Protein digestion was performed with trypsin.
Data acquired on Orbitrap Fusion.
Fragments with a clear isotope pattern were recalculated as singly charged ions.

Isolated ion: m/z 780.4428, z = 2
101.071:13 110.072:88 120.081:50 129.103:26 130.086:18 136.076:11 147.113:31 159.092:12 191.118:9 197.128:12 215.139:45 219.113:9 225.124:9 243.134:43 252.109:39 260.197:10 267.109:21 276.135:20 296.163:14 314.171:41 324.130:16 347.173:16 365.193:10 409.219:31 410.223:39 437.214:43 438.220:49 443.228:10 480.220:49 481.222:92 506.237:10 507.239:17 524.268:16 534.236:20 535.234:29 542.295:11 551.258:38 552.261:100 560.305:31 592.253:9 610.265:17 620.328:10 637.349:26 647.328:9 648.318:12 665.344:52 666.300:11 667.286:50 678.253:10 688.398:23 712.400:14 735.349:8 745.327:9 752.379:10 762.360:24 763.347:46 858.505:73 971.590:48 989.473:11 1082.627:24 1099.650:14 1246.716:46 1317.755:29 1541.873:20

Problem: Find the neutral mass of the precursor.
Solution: Evaluating 2 × (m/z − 1.00728) gives 1558.871 Da.

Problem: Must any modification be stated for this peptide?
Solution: Nope.

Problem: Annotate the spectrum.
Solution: 101.071 = immonium Q | 120.081 = immonium F | 129.103 = y1-H2O | 130.086 = y1-NH3 | 147.113 = y1 | 215.139 = a2 | 225.124 = b2-H2O | 243.134 = b2 | 260.197 = y2 | 296.163 = b3-H2O | 314.171 = b3 | 347.173 = int AFQ | 443.228 = b4-H2O | 542.295 = y5-H2O | 560.305 = y5 | 688.398 = y6 | 858.505 = y8 | 971.590 = y9 | 1082.627 = y10-NH3 | 1099.650 = y10 | 1246.716 = y11 | 1317.755 = y12

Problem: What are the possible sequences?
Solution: ELAFQLGLKGDQIK [99%]

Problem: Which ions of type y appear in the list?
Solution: y1, y2, y5, y6, y8, y9, y10, y11 and y12.

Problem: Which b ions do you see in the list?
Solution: b2 and b3.

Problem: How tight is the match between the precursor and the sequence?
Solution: We calculate m/z 780.4432, so the error is -0.5 ppm.